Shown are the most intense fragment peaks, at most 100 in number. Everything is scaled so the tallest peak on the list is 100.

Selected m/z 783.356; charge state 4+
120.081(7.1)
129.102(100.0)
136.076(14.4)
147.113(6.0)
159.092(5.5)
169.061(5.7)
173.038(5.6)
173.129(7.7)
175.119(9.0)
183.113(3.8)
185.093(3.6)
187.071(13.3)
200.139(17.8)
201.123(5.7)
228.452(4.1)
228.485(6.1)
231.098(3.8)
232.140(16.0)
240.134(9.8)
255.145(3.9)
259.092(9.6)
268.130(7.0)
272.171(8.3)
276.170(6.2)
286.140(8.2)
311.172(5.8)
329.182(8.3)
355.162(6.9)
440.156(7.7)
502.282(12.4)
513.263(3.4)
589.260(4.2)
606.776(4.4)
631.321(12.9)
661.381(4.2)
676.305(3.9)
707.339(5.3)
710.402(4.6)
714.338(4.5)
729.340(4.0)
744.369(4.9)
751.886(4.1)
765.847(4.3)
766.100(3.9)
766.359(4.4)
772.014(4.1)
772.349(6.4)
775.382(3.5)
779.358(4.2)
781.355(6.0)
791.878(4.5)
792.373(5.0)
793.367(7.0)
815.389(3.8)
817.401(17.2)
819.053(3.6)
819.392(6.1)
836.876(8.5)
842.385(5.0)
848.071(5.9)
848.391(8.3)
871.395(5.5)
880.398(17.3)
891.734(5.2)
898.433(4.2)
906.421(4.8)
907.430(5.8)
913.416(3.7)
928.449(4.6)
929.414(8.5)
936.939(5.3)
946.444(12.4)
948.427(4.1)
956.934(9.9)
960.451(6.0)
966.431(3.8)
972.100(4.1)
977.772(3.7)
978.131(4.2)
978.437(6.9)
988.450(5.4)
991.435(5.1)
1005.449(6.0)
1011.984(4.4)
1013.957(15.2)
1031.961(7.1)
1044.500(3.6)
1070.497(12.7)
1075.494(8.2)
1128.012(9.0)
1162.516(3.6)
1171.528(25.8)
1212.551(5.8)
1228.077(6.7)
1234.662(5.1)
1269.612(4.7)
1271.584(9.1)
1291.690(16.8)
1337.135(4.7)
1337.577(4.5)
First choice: AKEEMSLSDLNSQDRVDHEEWEMVPR
Probability: 90%
Modifications: none; Chemical formula: C130H204N38O48S2; Calculated monoisotopic mass: 3129.4132 Da; Explained intensity: 40%; Backbone bonds with an ion: 20 of 25; Source protein: Starch-binding domain-containing protein 1 (STBD1, O95210); Neutral mass: 3129.395 Da; Order not shown by the fragments: A1-K2, Q13-D14, R15-D17, M23-V24
Interpreted peaks: 1171.528 -> y19²⁺, 200.139 -> b2, 817.401 -> y6, 1013.957 -> y16²⁺, 631.321 -> y5, 1070.497 -> y17²⁺, 946.444 -> y7, 502.282 -> y4, 956.934 -> y15²⁺, 1271.584 -> y21²⁺, 175.119 -> y1, 1128.012 -> y18²⁺, 929.414 -> y7-NH3, 272.171 -> y2, 329.182 -> b3, 1075.494 -> y8, 1228.077 -> y20²⁺, 772.349 -> b7-NH3, 819.392 -> y20³⁺ iso1, 781.355 -> y19³⁺, 1005.449 -> y16-NH3²⁺, 848.071 -> y21³⁺, 1212.551 -> y9, 311.172 -> b3-H2O, 159.092 -> imm(W), 891.734 -> y22³⁺, 991.435 -> b9, 792.373 -> y12²⁺ iso1, 791.878 -> y12²⁺, 606.776 -> y9²⁺, 765.847 -> b14-H2O²⁺, 589.260 -> b5, 948.427 -> y15-NH3²⁺, 772.014 -> b20³⁺, 255.145 -> y2-NH3, 676.305 -> b6, 183.113 -> b2-NH3, 977.772 -> y24³⁺, 913.416 -> y14²⁺, 1162.516 -> y19-H2O²⁺, 819.053 -> y20³⁺

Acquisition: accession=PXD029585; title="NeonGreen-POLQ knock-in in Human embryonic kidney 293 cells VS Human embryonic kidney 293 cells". Origin (species): Homo sapiens. Conditions of this sample: strain: HEK-293T; material: nuclear extract; extract: mNeonGreen-Trap immunoprecipitation. The digesting enzyme was trypsin. Spectra were acquired by HCD fragmentation; the instrument was Orbitrap Exploris 480.